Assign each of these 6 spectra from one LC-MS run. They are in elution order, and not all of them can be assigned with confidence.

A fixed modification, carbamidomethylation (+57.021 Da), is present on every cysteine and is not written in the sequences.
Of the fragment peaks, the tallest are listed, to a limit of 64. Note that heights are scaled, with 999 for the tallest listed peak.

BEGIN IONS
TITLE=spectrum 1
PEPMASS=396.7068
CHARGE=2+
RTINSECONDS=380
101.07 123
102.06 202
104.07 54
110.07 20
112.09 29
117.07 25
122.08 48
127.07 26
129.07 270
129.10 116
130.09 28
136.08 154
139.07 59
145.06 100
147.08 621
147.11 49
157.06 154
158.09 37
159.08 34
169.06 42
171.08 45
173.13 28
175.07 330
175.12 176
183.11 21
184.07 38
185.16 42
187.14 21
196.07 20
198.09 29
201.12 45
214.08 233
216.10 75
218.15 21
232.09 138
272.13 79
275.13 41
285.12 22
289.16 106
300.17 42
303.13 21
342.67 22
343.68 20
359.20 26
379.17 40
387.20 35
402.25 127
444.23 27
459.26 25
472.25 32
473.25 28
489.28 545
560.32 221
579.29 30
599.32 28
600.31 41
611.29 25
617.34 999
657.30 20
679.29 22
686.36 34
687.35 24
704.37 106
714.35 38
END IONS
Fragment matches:
- 617.34: y(6)
- 147.08: a(2)
- 489.28: y(4)
- 175.07: b(2)
- 129.07: int GA
- 214.08: b(3)-18
- 560.32: y(5)
- 175.12: y(1)
- 157.06: b(2)-18
- 232.09: b(3)
- 402.25: y(3)
- 101.07: int GA-28
- 704.37: y(7)
- 289.16: y(2)
- 145.06: int SG
- 272.13: y(2)-17
- 216.10: int SGA
- 201.12: int SL
- 300.17: y(6)-18^2
- 600.31: y(6)-17
- 275.13: a(4)
- 158.09: y(1)-17
- 387.20: precursor-18^2
- 159.08: int AS
- 686.36: y(7)-18
- 472.25: y(4)-17
- 112.09: Imm-R-17
- 198.09: int SGA-18
- 599.32: y(6)-18
- 173.13: int SL-28
- 117.07: int SG-28
- 687.35: y(7)-17
- 285.12: b(4)-18
- 303.13: b(4)
- 183.11: int SL-18
- 343.68: y(7)-18^2
Putative peptide: SSGASLNR via the M+1 peak [99%]

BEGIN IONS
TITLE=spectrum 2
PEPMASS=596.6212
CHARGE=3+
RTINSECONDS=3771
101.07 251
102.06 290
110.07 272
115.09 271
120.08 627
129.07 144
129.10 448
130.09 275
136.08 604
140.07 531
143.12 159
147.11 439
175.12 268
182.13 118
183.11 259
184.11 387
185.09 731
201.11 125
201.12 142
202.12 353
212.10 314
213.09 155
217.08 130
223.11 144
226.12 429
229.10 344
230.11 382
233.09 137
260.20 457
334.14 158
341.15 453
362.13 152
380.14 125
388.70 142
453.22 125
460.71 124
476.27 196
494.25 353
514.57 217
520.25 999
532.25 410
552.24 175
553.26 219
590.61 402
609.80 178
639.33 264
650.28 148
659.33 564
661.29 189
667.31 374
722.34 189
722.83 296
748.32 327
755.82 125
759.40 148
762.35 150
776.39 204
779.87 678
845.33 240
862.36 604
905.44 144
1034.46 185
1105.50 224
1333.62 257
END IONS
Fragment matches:
- 520.25: y(13)^3
- 779.87: y(13)^2
- 136.08: Imm-Y
- 260.20: y(2)
- 341.15: int PQD
- 129.10: y(1)-18
- 147.11: y(1)
- 226.12: int PQ
- 590.61: precursor-18^3
- 230.11: b(2)
- 667.31: y(11)^2
- 202.12: a(2)
- 212.10: b(2)-18
- 722.83: y(12)-17^2
- 102.06: Imm-E
- 130.09: y(1)-17
- 110.07: Imm-H
- 639.33: y(5)
- 1333.62: y(11)
- 101.07: a(1)
- 1105.50: y(9)
- 553.26: y(9)^2
- 776.39: y(6)
- 476.27: y(4)
- 722.34: y(12)-18^2
- 1034.46: y(8)
- 609.80: y(10)^2
- 552.24: b(5)-18
- 213.09: b(2)-17
- 362.13: int YSE-18
- 905.44: y(7)
- 388.70: y(6)^2
- 217.08: int SE
- 380.14: int YSE
- 453.22: y(7)^2
- 755.82: b(13)-18^2
Putative peptide: QTPQDLAEEHYSELK [99%]

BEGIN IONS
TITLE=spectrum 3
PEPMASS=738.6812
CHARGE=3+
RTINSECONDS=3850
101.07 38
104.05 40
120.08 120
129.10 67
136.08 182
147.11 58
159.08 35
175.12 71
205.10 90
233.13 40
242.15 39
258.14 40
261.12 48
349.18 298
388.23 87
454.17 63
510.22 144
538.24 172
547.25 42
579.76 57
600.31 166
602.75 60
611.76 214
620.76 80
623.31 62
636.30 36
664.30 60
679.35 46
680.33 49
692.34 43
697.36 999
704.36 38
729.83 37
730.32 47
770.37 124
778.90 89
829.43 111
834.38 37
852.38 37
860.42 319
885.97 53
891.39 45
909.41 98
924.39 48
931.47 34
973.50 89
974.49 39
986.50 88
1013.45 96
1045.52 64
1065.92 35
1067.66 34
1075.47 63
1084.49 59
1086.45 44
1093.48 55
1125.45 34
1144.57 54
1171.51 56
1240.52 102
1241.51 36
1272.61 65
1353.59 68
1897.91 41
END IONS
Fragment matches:
- 697.36: y(6)
- 860.42: y(7)
- 349.18: y(6)^2
- 611.76: b(13)-18^2
- 136.08: Imm-Y
- 538.24: b(12)-18^2
- 600.31: y(5)
- 1240.52: b(13)
- 909.41: b(10)
- 973.50: y(8)
- 388.23: y(3)
- 620.76: b(13)^2
- 175.12: y(1)
- 1075.47: b(12)-18
- 454.17: b(5)
- 664.30: b(7)
- 1093.48: b(12)
- 680.33: y(6)-17
- 261.12: int M[+15.9949]I
- 679.35: y(6)-18
- 891.39: b(10)-18
- 547.25: b(12)^2
- 104.05: Imm-M
- 233.13: int M[+15.9949]I-28
- 852.38: b(9)
- 636.30: a(7)
Putative peptide: DSGGHPLTSGPSM[+15.9949]IYPPDNVR via the M+1 peak [99%]

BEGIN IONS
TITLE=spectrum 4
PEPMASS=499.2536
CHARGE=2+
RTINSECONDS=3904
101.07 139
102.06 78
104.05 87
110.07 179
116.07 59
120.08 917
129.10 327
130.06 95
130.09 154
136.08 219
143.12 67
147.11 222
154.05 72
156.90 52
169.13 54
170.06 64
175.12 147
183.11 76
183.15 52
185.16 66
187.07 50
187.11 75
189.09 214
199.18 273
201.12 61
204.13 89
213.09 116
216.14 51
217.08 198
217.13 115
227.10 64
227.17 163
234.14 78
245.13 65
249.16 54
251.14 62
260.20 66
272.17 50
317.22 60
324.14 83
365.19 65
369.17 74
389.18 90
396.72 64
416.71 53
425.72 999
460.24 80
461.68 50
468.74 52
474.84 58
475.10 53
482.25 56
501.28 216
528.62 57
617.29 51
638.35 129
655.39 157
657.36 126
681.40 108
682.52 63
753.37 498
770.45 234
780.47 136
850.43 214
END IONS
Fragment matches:
- 425.72: y(8)^2
- 120.08: Imm-F
- 753.37: y(7)
- 129.10: y(1)-18
- 147.11: y(1)
- 850.43: y(8)
- 130.09: y(1)-17
- 638.35: y(6)
- 213.09: int PN[+0.9840]
- 217.13: a(2)
- 234.14: y(2)
- 183.11: int VT-18
- 245.13: b(2)
- 201.12: int VT
- 482.25: y(4)
- 416.71: y(8)-18^2
- 216.14: y(2)-18
- 617.29: b(6)
Putative peptide: FPN[+0.9840]GVTFSK [99%]

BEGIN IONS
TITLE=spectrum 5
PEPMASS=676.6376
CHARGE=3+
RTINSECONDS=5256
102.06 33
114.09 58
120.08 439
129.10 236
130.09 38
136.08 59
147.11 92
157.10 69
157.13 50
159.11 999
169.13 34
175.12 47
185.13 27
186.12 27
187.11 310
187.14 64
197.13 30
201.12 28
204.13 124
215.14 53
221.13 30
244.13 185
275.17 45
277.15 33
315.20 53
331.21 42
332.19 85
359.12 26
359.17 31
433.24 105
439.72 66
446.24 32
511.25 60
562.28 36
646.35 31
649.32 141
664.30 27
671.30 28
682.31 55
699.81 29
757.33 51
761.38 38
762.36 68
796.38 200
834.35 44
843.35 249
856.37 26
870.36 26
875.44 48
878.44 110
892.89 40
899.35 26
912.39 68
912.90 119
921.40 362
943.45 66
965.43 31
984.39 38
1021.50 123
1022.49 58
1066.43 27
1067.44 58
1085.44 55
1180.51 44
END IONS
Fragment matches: none
Putative peptide: unknown

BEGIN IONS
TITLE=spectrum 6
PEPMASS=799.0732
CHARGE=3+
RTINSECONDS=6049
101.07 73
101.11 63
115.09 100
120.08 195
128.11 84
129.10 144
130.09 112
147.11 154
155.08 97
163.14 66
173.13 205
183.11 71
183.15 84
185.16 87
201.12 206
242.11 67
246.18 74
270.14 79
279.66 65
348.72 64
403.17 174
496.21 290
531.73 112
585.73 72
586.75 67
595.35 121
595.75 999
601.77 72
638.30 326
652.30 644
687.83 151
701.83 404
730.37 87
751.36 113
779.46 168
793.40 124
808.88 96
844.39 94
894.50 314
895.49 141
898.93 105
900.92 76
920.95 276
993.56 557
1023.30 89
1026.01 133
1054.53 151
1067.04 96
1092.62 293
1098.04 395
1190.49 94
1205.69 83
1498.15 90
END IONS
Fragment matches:
- 993.56: y(9)
- 1098.04: y(21)^2
- 894.50: y(8)
- 1092.62: y(10)
- 920.95: y(17)^2
- 201.12: b(2)
- 173.13: a(2)
- 120.08: Imm-F
- 779.46: y(7)
- 147.11: y(1)
- 1054.53: y(20)^2
- 129.10: y(1)-18
- 1026.01: y(19)^2
- 793.40: precursor-17^3
- 595.35: y(5)
- 130.09: y(1)-17
- 155.08: int GP
- 1190.49: b(12)
- 270.14: b(3)-18
- 246.18: y(2)
- 101.07: Imm-Q
- 183.11: b(2)-18
- 242.11: int SGP
Putative peptide: VTSGPLPDADAQLVVDALTTFVK + a calcium ion in place of two protons (+37.947 Da) (site open) [90%]

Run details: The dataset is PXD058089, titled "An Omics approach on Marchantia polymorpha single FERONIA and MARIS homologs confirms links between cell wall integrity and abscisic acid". The specimen is from Marchantia polymorpha. Conditions of this sample: run type: fraction series; material: thallus with rhizoids; pooled conditions: Tak-1, Tak-2, Mpfer-1, Mpmri-1; extract: strong cation exchange fractionation; fraction: SCX fraction 6. Digestion: trypsin. Instrument: Q Exactive Plus, HCD.